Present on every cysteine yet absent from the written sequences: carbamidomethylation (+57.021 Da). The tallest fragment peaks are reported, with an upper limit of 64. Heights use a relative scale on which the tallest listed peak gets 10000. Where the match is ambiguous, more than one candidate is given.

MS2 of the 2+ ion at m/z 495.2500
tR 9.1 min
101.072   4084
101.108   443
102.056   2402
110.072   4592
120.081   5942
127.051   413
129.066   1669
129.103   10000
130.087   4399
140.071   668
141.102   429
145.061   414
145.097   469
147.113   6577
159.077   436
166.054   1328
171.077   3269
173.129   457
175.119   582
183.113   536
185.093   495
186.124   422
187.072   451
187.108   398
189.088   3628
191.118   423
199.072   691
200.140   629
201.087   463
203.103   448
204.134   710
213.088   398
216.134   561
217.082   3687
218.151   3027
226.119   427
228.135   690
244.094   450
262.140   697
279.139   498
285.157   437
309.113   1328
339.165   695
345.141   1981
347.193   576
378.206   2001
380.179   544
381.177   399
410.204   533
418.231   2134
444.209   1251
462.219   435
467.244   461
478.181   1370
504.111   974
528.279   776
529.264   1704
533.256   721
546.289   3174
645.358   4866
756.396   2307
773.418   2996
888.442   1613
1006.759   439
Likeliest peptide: TDQVQAEAK
Est. probability: 0.99
Precursor mass error: +2.9 ppm; Share of listed intensity explained: 65%; Observed mass: 988.485 Da; Order taken from the database: none
Peaks accounted for: 147.11 [y1], 218.15 [y2], 347.19 [y3], 418.23 [y4], 546.29 [y5], 645.36 [y6], 773.42 [y7], 888.44 [y8], 217.08 [b2], 345.14 [b3], 444.21 [b4], 129.10 [y1-H2O], 130.09 [y1-NH3], 200.14 [y2-H2O], 528.28 [y5-H2O], 529.26 [y5-NH3], 756.40 [y7-NH3], 378.21 [y7-H2O++], 199.07 [b2-H2O], 189.09 [a2], 201.09 [internal-AE], 228.14 [internal-QV], 244.09 [internal-DQ], 101.07 [immonium Q], 101.11 [immonium K], 102.06 [immonium E]

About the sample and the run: Taxon: Homo sapiens. Fragment ions were generated by HCD.